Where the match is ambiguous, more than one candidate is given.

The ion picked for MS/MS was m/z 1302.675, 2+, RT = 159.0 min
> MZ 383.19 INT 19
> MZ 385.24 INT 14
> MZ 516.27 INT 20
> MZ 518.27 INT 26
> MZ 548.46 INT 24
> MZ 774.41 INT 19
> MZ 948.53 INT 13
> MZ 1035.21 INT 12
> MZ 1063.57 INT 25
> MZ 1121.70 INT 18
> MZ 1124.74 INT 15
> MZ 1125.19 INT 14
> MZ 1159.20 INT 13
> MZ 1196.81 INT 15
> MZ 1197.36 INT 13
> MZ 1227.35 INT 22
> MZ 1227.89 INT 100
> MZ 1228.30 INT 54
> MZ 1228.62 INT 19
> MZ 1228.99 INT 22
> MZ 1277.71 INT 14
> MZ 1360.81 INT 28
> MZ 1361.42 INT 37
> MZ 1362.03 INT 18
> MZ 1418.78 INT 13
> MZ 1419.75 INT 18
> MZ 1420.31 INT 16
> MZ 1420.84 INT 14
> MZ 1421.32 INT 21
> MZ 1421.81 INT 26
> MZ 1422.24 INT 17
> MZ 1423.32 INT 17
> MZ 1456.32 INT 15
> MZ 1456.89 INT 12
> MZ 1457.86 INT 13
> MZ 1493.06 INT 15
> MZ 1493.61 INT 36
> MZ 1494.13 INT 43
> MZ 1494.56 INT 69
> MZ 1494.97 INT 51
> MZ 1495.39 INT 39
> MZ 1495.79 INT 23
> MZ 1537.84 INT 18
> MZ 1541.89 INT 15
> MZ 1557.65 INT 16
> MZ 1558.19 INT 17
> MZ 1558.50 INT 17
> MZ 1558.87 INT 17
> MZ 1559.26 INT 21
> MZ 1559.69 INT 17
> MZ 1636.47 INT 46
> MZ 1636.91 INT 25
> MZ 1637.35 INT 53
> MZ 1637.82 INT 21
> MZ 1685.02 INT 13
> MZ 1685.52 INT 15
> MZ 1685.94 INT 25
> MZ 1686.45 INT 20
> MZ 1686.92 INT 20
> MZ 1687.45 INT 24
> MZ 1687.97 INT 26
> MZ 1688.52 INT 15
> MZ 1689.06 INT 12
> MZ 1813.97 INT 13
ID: (itraq8)-GITWGEDTLMEYLENPK(itraq8) (confidence 0.90)
Formula: C103[13C]14H182N26[15N]2O36S
Calculated mass: 2603.3403 Da
Backbone bonds with an ion: 6 of 16
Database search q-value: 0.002
Measured neutral mass: 2603.335 Da
Order taken from the database: G1-E6, T8-L9, Y12-L13, E14-K17
Labelled peaks: 1063.57 b7 | 548.46 y2 or a3 | 774.41 y4-NH3 | 1537.84 b11 | 1541.89 y10 | 1196.81 y7 | 1277.71 b9 | 1813.97 b13 | 948.53 b6

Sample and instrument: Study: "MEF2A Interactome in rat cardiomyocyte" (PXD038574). The sample was taken from Rattus norvegicus. Sample conditions: strain: Sprague Dawley; material: primary neonatal cardiomyocytes; treatment: anti-Flag immunoprecipitation; medium: DMEM/F12 with 10% fetal bovine serum; mixed conditions: 3 Flag-MEF2A transfected and 3 non-transfected control IPs. Proteins were proteolysed with trypsin. Instrument = Orbitrap Fusion; fragmentation = CID. Fragments were measured at unit resolution, so match them within 0.5 m/z.